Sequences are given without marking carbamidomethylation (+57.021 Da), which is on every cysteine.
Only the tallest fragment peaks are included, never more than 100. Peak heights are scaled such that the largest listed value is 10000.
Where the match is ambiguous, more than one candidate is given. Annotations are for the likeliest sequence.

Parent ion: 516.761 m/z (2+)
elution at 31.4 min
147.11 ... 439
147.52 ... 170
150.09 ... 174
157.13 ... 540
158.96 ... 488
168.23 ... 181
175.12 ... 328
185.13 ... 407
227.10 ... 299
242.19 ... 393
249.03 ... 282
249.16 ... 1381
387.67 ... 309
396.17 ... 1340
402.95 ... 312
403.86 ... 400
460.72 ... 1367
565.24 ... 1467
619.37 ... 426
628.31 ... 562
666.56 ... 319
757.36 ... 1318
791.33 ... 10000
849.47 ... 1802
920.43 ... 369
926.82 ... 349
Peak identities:
175.12: y1
565.24: y4
791.33: y6
396.17: y6^2
242.19: b2
227.10: int. PE
Matches:
#1 LKPETCER, probable, 85%
#2 none of these, outside chance, 15%
Calculated monoisotopic mass: 1031.5070 Da; Explained intensity: 54%; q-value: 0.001; Neutral mass: 1031.507 Da; Order taken from the database: L1-K2, P3-E4, T5-E7

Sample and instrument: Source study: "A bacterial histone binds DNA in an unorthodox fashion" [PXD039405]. Sample details: organism: Bdellovibrio bacteriovorus; material: cells; extract: whole cell extract; method: Q Exactive, HCD, 120 min gradient. For digestion, trypsin was used. These are HCD spectra.